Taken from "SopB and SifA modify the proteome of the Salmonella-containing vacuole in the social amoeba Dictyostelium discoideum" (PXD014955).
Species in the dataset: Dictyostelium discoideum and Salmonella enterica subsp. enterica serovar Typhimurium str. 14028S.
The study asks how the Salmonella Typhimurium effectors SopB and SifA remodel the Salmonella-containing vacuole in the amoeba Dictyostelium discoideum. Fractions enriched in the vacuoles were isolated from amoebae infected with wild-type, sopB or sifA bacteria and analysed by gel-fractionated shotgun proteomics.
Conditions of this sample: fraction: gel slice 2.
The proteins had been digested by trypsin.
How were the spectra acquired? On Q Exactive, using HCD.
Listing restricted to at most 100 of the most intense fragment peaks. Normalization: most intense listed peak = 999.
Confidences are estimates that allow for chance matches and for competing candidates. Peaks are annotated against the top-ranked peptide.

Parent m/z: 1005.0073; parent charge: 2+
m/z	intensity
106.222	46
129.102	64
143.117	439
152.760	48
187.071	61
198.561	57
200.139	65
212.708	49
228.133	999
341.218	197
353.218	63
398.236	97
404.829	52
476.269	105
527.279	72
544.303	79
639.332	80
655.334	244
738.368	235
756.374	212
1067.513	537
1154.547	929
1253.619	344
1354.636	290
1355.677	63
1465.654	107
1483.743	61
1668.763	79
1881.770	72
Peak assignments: 476.269 is y4; 639.332 is y5 +Y; 1067.513 is y9; 1154.547 is y10 +S; 1253.619 is y11 +V; 1668.763 is y15; 228.133 is b2 +(cam)-LG; 341.218 is b3 +L; 398.236 is b4 +G; 527.279 is b5 +E; 655.334 is b6 +Q; 756.374 is b7 +T; 129.102 is y1-H2O; 738.368 is b7-H2O; 143.117 is a1; 200.139 is a2; 187.071 is GE internal
Ranked matches:
- (cam)-LGLGEQTVSPTTEYSELK 75%
Neutral mass: 2008.000 Da